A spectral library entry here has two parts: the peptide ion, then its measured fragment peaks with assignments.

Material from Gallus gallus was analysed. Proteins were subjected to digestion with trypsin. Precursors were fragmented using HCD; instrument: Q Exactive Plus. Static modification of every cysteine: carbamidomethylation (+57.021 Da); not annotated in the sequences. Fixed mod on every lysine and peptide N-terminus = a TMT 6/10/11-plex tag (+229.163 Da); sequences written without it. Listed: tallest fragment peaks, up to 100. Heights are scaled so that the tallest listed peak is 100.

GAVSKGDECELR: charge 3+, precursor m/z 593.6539
• productMz 102.055 | I 7 | label Imm-E
• productMz 109.023 | I 2
• productMz 110.304 | I 2
• productMz 112.087 | I 6 | label Imm-R-NH3
• productMz 112.150 | I 2
• productMz 115.087 | I 3
• productMz 116.070 | I 4
• productMz 133.043 | I 6 | label Imm-C(cam)
• productMz 156.112 | I 4
• productMz 157.133 | I 3
• productMz 158.092 | I 12 | label y1-NH3
• productMz 161.688 | I 2
• productMz 165.567 | I 3
• productMz 175.119 | I 44 | label y1
• productMz 175.133 | I 4
• productMz 175.156 | I 6
• productMz 175.472 | I 2
• productMz 182.612 | I 2
• productMz 188.160 | I 5
• productMz 230.170 | I 30 | label intact tag
• productMz 239.483 | I 2
• productMz 248.180 | I 4
• productMz 271.176 | I 8 | label y2-NH3
• productMz 285.010 | I 5
• productMz 287.192 | I 6 | label b1
• productMz 288.202 | I 57 | label y2
• productMz 290.081 | I 4
• productMz 317.204 | I 3
• productMz 330.233 | I 4 | label a2
• productMz 345.198 | I 14
• productMz 355.069 | I 5
• productMz 358.227 | I 11 | label b2
• productMz 430.285 | I 5
• productMz 451.298 | I 12 | label b5^2
• productMz 457.296 | I 8 | label b3
• productMz 473.234 | I 3
• productMz 488.320 | I 4
• productMz 536.821 | I 5
• productMz 537.320 | I 47 | label b7^2
• productMz 544.330 | I 3 | label b4
• productMz 561.291 | I 47
• productMz 561.362 | I 2
• productMz 563.318 | I 5
• productMz 565.349 | I 3
• productMz 577.277 | I 10 | label y4
• productMz 585.776 | I 3
• productMz 587.650 | I 4 | label p-H2O^3
• productMz 587.843 | I 5
• productMz 587.977 | I 6 | label p-NH3^3
• productMz 601.842 | I 29 | label b8^2
• productMz 636.351 | I 9
• productMz 644.941 | I 3
• productMz 661.826 | I 7 | label y9^2
• productMz 667.858 | I 10
• productMz 681.857 | I 23 | label b9^2
• productMz 700.874 | I 3
• productMz 706.314 | I 28 | label y5
• productMz 711.360 | I 7 | label y10^2
• productMz 732.378 | I 29
• productMz 745.880 | I 5
• productMz 746.377 | I 48 | label b10^2
• productMz 765.401 | I 4
• productMz 775.392 | I 19
• productMz 777.394 | I 12
• productMz 788.915 | I 6
• productMz 802.401 | I 6
• productMz 802.908 | I 19
• productMz 810.911 | I 33
• productMz 811.412 | I 67
• productMz 811.914 | I 100
• productMz 841.378 | I 4
• productMz 878.364 | I 9 | label y7
• productMz 915.511 | I 5
• productMz 916.506 | I 6
• productMz 917.509 | I 7
• productMz 966.458 | I 3
• productMz 1334.621 | I 3
• productMz 1335.605 | I 4
• productMz 1336.649 | I 3
• productMz 1392.651 | I 3
• productMz 1448.685 | I 3
• productMz 1462.682 | I 5
• productMz 1464.678 | I 9
• productMz 1466.699 | I 13
• productMz 1467.675 | I 8
• productMz 1468.707 | I 7
• productMz 1717.975 | I 3
• productMz 1777.362 | I 3
Posterior probability: 99%

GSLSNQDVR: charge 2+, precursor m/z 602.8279
• productMz 103.491 | I 2
• productMz 103.497 | I 3
• productMz 110.072 | I 3
• productMz 112.087 | I 3 | label Imm-R-NH3
• productMz 115.087 | I 2
• productMz 116.071 | I 3
• productMz 136.681 | I 1
• productMz 142.097 | I 4
• productMz 158.092 | I 7 | label y1-NH3
• productMz 175.119 | I 22 | label y1
• productMz 176.159 | I 1
• productMz 184.071 | I 1
• productMz 188.160 | I 3
• productMz 212.394 | I 1
• productMz 230.170 | I 17 | label intact tag
• productMz 244.092 | I 2 | label internal QD
• productMz 246.156 | I 3
• productMz 248.178 | I 1
• productMz 257.160 | I 5 | label y2-NH3
• productMz 260.533 | I 1
• productMz 266.690 | I 3
• productMz 274.157 | I 3
• productMz 274.187 | I 100 | label y2
• productMz 274.218 | I 2
• productMz 287.192 | I 3 | label b1
• productMz 301.208 | I 1
• productMz 327.131 | I 1
• productMz 344.213 | I 2
• productMz 346.229 | I 2 | label a2
• productMz 374.223 | I 8 | label b2
• productMz 376.274 | I 1
• productMz 389.213 | I 2 | label y3
• productMz 392.231 | I 1
• productMz 432.228 | I 2
• productMz 445.261 | I 2
• productMz 457.431 | I 1
• productMz 459.314 | I 4 | label a3
• productMz 473.253 | I 7
• productMz 487.307 | I 10 | label b3
• productMz 546.345 | I 2
• productMz 556.333 | I 2 | label b4-H2O
• productMz 570.863 | I 7
• productMz 574.327 | I 7
• productMz 593.823 | I 7 | label p-H2O^2
• productMz 688.381 | I 6 | label b5
• productMz 705.402 | I 2
• productMz 718.351 | I 3 | label y6
• productMz 788.447 | I 3 | label a6
• productMz 816.440 | I 6 | label b6
• productMz 859.481 | I 4
• productMz 913.442 | I 2
• productMz 914.438 | I 4 | label b7-NH3
• productMz 918.463 | I 3 | label y8
• productMz 931.468 | I 48 | label b7
• productMz 959.497 | I 1
• productMz 975.479 | I 4
• productMz 1029.492 | I 4
• productMz 1030.501 | I 5
• productMz 1046.515 | I 12
• productMz 1047.520 | I 26
Posterior probability: 99%

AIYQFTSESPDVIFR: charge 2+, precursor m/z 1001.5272
• productMz 111.274 | I 6
• productMz 111.283 | I 13
• productMz 111.338 | I 5
• productMz 112.087 | I 3 | label Imm-R-NH3
• productMz 115.087 | I 2
• productMz 116.071 | I 2
• productMz 120.081 | I 9 | label Imm-F
• productMz 136.076 | I 4 | label Imm-Y
• productMz 158.092 | I 6 | label y1-NH3
• productMz 175.119 | I 38 | label y1
• productMz 175.156 | I 3
• productMz 176.533 | I 2
• productMz 185.093 | I 2 | label internal SP
• productMz 188.160 | I 6
• productMz 190.098 | I 6
• productMz 213.087 | I 13 | label internal PD
• productMz 217.082 | I 3 | label internal SE
• productMz 229.167 | I 3
• productMz 230.170 | I 59 | label intact tag
• productMz 233.165 | I 3 | label internal IF-CO
• productMz 249.160 | I 2
• productMz 261.159 | I 3 | label internal IF
• productMz 272.210 | I 2
• productMz 273.212 | I 33 | label a1
• productMz 284.161 | I 3
• productMz 292.129 | I 4 | label internal YQ
• productMz 300.119 | I 7 | label internal SPD
• productMz 300.205 | I 4
• productMz 301.207 | I 100 | label b1
• productMz 304.114 | I 2 | label internal SES
• productMz 305.161 | I 16 | label y2-NH3
• productMz 312.155 | I 9 | label internal PDV
• productMz 322.187 | I 9 | label y2
• productMz 338.182 | I 2
• productMz 371.192 | I 3
• productMz 386.296 | I 28 | label a2
• productMz 397.243 | I 2
• productMz 399.189 | I 4 | label internal SPDV
• productMz 413.295 | I 4
• productMz 414.291 | I 79 | label b2
• productMz 418.245 | I 4 | label y3-NH3
• productMz 425.239 | I 3 | label internal PDVI
• productMz 426.746 | I 2
• productMz 435.271 | I 9 | label y3
• productMz 477.269 | I 3
• productMz 511.781 | I 4
• productMz 512.273 | I 2
• productMz 533.361 | I 2
• productMz 534.339 | I 82 | label y4
• productMz 549.360 | I 9 | label a3
• productMz 576.297 | I 2
• productMz 577.354 | I 46 | label b3
• productMz 594.382 | I 6
• productMz 628.828 | I 2
• productMz 632.345 | I 3 | label y5-NH3
• productMz 659.343 | I 2
• productMz 677.418 | I 12 | label a4
• productMz 705.412 | I 53 | label b4
• productMz 729.394 | I 2 | label y6-NH3
• productMz 746.420 | I 15 | label y6
• productMz 824.489 | I 7 | label a5
• productMz 833.450 | I 35 | label y7
• productMz 852.479 | I 24 | label b5
• productMz 909.508 | I 3
• productMz 925.538 | I 2 | label a6
• productMz 944.471 | I 2
• productMz 953.530 | I 17 | label b6
• productMz 962.492 | I 7 | label y8
• productMz 979.511 | I 5
• productMz 986.523 | I 7
• productMz 992.522 | I 12 | label p-H2O^2
• productMz 1022.549 | I 3 | label b7-H2O
• productMz 1040.560 | I 9 | label b7
• productMz 1049.525 | I 18 | label y9
• productMz 1106.536 | I 2
• productMz 1141.612 | I 3 | label a8
• productMz 1150.573 | I 25 | label y10
• productMz 1169.604 | I 21 | label b8
• productMz 1238.615 | I 3 | label b9-H2O
• productMz 1253.617 | I 2
• productMz 1256.637 | I 17 | label b9
• productMz 1279.641 | I 2 | label y11-H2O
• productMz 1297.641 | I 33 | label y11
• productMz 1407.681 | I 4 | label y12-H2O
• productMz 1408.671 | I 9 | label y12-NH3
• productMz 1425.701 | I 20 | label y12
• productMz 1468.717 | I 19 | label b11
• productMz 1567.768 | I 4
• productMz 1570.746 | I 2 | label y13-H2O
• productMz 1588.763 | I 40 | label y13
• productMz 1680.851 | I 4
• productMz 1701.851 | I 18 | label y14
• productMz 1772.888 | I 10
• productMz 1773.859 | I 3
• productMz 1827.935 | I 5 | label b14
• productMz 1828.891 | I 2
• productMz 1843.917 | I 12
• productMz 1844.923 | I 23
• productMz 1846.478 | I 2
• productMz 1847.902 | I 4
Posterior probability: 99%

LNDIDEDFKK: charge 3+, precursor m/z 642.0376
• productMz 100.103 | I 2
• productMz 102.096 | I 2
• productMz 110.072 | I 6
• productMz 120.080 | I 10 | label Imm-F
• productMz 136.076 | I 3
• productMz 156.122 | I 4
• productMz 157.133 | I 4
• productMz 159.133 | I 4
• productMz 169.133 | I 3
• productMz 173.149 | I 5
• productMz 175.119 | I 11
• productMz 175.156 | I 12
• productMz 188.159 | I 10
• productMz 225.831 | I 2
• productMz 229.166 | I 4
• productMz 230.076 | I 3
• productMz 230.170 | I 93 | label intact tag
• productMz 248.180 | I 12
• productMz 249.186 | I 3
• productMz 313.168 | I 2
• productMz 315.258 | I 15 | label a1
• productMz 317.202 | I 2
• productMz 343.254 | I 18 | label b1
• productMz 347.202 | I 6
• productMz 360.278 | I 3
• productMz 373.117 | I 2
• productMz 376.275 | I 26 | label y1
• productMz 377.205 | I 4
• productMz 394.494 | I 2
• productMz 425.265 | I 3
• productMz 426.289 | I 2
• productMz 440.300 | I 3
• productMz 440.804 | I 71 | label y3^2
• productMz 457.298 | I 7 | label b2
• productMz 473.328 | I 3
• productMz 490.290 | I 7
• productMz 492.291 | I 3
• productMz 498.316 | I 9 | label y4^2
• productMz 505.328 | I 4
• productMz 562.337 | I 7
• productMz 562.838 | I 38 | label y5^2
• productMz 572.322 | I 47 | label b3
• productMz 578.289 | I 3
• productMz 609.368 | I 5
• productMz 609.879 | I 3
• productMz 619.366 | I 3
• productMz 620.353 | I 9 | label y6^2
• productMz 635.358 | I 5
• productMz 635.688 | I 6
• productMz 636.024 | I 10
• productMz 646.373 | I 5
• productMz 676.893 | I 29 | label y7^2
• productMz 685.406 | I 6 | label b4
• productMz 707.412 | I 3
• productMz 722.473 | I 7
• productMz 723.477 | I 13
• productMz 724.471 | I 7
• productMz 729.408 | I 3
• productMz 734.406 | I 4 | label y8^2
• productMz 774.916 | I 8 | label b9^2
• productMz 775.429 | I 2
• productMz 783.423 | I 3
• productMz 783.918 | I 6
• productMz 784.420 | I 7
• productMz 791.429 | I 20 | label y9^2
• productMz 800.433 | I 29 | label b5
• productMz 806.431 | I 3
• productMz 837.508 | I 3
• productMz 847.971 | I 19
• productMz 864.412 | I 3
• productMz 874.490 | I 4
• productMz 874.975 | I 17
• productMz 880.601 | I 5 | label y3
• productMz 882.984 | I 6
• productMz 883.490 | I 51
• productMz 883.989 | I 100
• productMz 884.164 | I 5
• productMz 929.475 | I 7 | label b6
• productMz 935.536 | I 3
• productMz 966.545 | I 5
• productMz 968.538 | I 6
• productMz 995.617 | I 3 | label y4
• productMz 1044.501 | I 32 | label b7
• productMz 1052.569 | I 4
• productMz 1123.623 | I 5
• productMz 1124.625 | I 13
• productMz 1125.611 | I 5
• productMz 1126.616 | I 6
• productMz 1195.644 | I 4
• productMz 1196.655 | I 5
• productMz 1239.684 | I 7 | label y6
• productMz 1391.705 | I 5
• productMz 1408.676 | I 2
• productMz 1423.688 | I 3
• productMz 1425.723 | I 4
• productMz 1537.822 | I 5
• productMz 1607.826 | I 5
• productMz 1609.833 | I 14
• productMz 1611.830 | I 7
• productMz 1613.832 | I 5
Posterior probability: 99%

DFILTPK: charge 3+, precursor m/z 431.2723
• productMz 120.081 | I 6 | label Imm-F
• productMz 136.076 | I 5
• productMz 167.056 | I 4
• productMz 208.952 | I 4
• productMz 210.949 | I 3
• productMz 219.558 | I 3
• productMz 224.478 | I 3
• productMz 230.170 | I 28 | label intact tag
• productMz 237.167 | I 43 | label y2^2
• productMz 292.680 | I 3
• productMz 343.253 | I 4
• productMz 345.196 | I 35 | label b1
• productMz 361.026 | I 38
• productMz 372.514 | I 4
• productMz 375.270 | I 5
• productMz 376.275 | I 68 | label y1
• productMz 413.075 | I 10
• productMz 416.756 | I 5
• productMz 464.272 | I 19 | label a2
• productMz 472.324 | I 9
• productMz 473.261 | I 6
• productMz 473.327 | I 100 | label y2
• productMz 491.263 | I 4
• productMz 492.264 | I 89 | label b2
• productMz 563.339 | I 3
• productMz 574.373 | I 7 | label y3
• productMz 577.354 | I 22 | label a3
• productMz 581.326 | I 3
• productMz 604.346 | I 4
• productMz 605.349 | I 82 | label b3
• productMz 621.091 | I 3
• productMz 718.432 | I 30 | label b4
• productMz 775.437 | I 3
• productMz 965.636 | I 4
Posterior probability: 99%

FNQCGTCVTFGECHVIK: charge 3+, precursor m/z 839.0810
• productMz 110.071 | I 43 | label Imm-H
• productMz 120.081 | I 19 | label Imm-F
• productMz 133.043 | I 22 | label Imm-C(cam)
• productMz 201.122 | I 3 | label internal VT
• productMz 205.097 | I 3 | label internal FG
• productMz 209.139 | I 8 | label internal HV-CO
• productMz 221.128 | I 5 | label internal TF-CO
• productMz 230.170 | I 29 | label intact tag
• productMz 232.111 | I 3
• productMz 237.134 | I 8 | label internal HV
• productMz 249.123 | I 4 | label internal TF
• productMz 253.074 | I 3
• productMz 270.102 | I 5 | label internal CH-CO
• productMz 281.070 | I 3
• productMz 298.096 | I 11 | label internal CH
• productMz 301.096 | I 2
• productMz 306.144 | I 3 | label internal TFG
• productMz 310.173 | I 5
• productMz 318.686 | I 8
• productMz 334.138 | I 4 | label internal FGE
• productMz 343.142 | I 9 | label internal TCV-H2O
• productMz 344.682 | I 4
• productMz 347.100 | I 3 | label internal GEC
• productMz 349.243 | I 5 | label a1
• productMz 361.153 | I 4 | label internal TCV
• productMz 363.246 | I 16 | label y4^2
• productMz 373.195 | I 9
• productMz 375.271 | I 3
• productMz 376.275 | I 57 | label y1
• productMz 377.236 | I 9 | label b1
• productMz 390.187 | I 4
• productMz 397.164 | I 7 | label internal CHV
• productMz 418.700 | I 3
• productMz 443.262 | I 12 | label y5^2
• productMz 456.165 | I 3
• productMz 460.216 | I 10
• productMz 468.730 | I 8
• productMz 469.225 | I 7
• productMz 484.161 | I 4 | label internal GECH
• productMz 488.356 | I 4
• productMz 489.358 | I 100 | label y2
• productMz 491.281 | I 10 | label b2
• productMz 494.728 | I 12
• productMz 536.293 | I 8 | label y7^2
• productMz 540.232 | I 6
• productMz 553.270 | I 3
• productMz 555.237 | I 3
• productMz 583.229 | I 4
• productMz 588.427 | I 58 | label y3
• productMz 591.344 | I 4 | label a3
• productMz 603.231 | I 3
• productMz 609.828 | I 8 | label y8^2
• productMz 619.339 | I 16 | label b3
• productMz 631.288 | I 3
• productMz 640.289 | I 7
• productMz 649.296 | I 10
• productMz 660.351 | I 8 | label y9^2
• productMz 696.312 | I 3
• productMz 725.485 | I 26 | label y4
• productMz 730.298 | I 3
• productMz 732.276 | I 2
• productMz 751.366 | I 5
• productMz 779.368 | I 14 | label b4
• productMz 831.341 | I 3
• productMz 833.077 | I 4 | label p-H2O^3
• productMz 833.410 | I 9 | label p-NH3^3
• productMz 836.391 | I 12 | label b5
• productMz 868.487 | I 3 | label y5-NH3
• productMz 885.515 | I 14 | label y5
• productMz 893.412 | I 3
• productMz 909.444 | I 5 | label a6
• productMz 918.907 | I 2
• productMz 919.421 | I 10 | label b6-H2O
• productMz 937.437 | I 24 | label b6
• productMz 950.404 | I 5
• productMz 964.400 | I 6 | label b14^2
• productMz 999.931 | I 2
• productMz 1000.448 | I 3
• productMz 1006.459 | I 9
• productMz 1013.944 | I 4 | label b15^2
• productMz 1014.423 | I 2
• productMz 1014.568 | I 3
• productMz 1069.473 | I 6 | label a7
• productMz 1070.993 | I 3
• productMz 1071.582 | I 21 | label y7
• productMz 1079.463 | I 2 | label b7-H2O
• productMz 1097.468 | I 25 | label b7
• productMz 1168.541 | I 5 | label a8
• productMz 1179.548 | I 6
• productMz 1196.536 | I 16 | label b8
• productMz 1218.646 | I 13 | label y8
• productMz 1253.562 | I 4
• productMz 1279.575 | I 6 | label b9-H2O
• productMz 1297.580 | I 14 | label b9
• productMz 1319.695 | I 12 | label y9
• productMz 1444.659 | I 5 | label b10
• productMz 1501.668 | I 3 | label b11
• productMz 1602.693 | I 3
• productMz 1630.720 | I 7 | label b12
• productMz 1790.753 | I 5 | label b13
Posterior probability: 99%